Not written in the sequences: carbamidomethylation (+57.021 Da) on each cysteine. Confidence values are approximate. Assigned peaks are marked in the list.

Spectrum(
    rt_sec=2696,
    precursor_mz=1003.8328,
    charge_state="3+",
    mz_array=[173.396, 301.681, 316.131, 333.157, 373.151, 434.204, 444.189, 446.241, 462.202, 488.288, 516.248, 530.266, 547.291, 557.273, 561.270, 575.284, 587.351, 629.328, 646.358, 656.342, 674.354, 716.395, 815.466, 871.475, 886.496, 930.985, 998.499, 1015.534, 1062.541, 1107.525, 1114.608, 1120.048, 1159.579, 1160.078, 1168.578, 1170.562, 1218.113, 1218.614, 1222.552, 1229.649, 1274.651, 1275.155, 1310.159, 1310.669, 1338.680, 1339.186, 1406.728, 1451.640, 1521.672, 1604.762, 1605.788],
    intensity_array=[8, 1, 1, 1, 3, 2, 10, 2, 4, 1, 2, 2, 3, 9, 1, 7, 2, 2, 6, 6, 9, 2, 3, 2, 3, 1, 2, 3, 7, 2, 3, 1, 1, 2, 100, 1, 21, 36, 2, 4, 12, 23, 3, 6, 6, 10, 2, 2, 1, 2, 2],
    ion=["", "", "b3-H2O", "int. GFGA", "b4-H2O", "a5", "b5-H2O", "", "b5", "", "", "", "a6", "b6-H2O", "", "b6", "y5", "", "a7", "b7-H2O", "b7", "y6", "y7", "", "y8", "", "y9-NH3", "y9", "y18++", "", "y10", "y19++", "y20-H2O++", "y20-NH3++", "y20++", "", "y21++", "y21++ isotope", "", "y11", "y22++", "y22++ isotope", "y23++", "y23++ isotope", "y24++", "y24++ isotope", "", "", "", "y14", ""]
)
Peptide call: EGFGALVPDTYRVPYDDVEAVEAEIVR (confidence 99%)
Modified residues: none | Monoisotopic mass: 3008.4767 Da | Precursor error: -0.1 ppm | Matched intensity: 90% | Cleavages seen: 15 of 26 | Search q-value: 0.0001 | Taxon: Ferrimicrobium acidiphilum | Order not shown by the fragments: E1-F3, T10-V13, P14-D16, A23-R27

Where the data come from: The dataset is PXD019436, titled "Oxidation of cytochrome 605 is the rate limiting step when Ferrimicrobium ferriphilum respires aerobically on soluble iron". The sample originates from Ferrimicrobium acidiphilum DSM 19497. Sample conditions: run type: fraction series; strain: DSM 19497; material: cells; fraction: basic reverse phase fraction 09. Digestion protease: trypsin. Spectra were acquired by HCD fragmentation; the instrument was Orbitrap Fusion.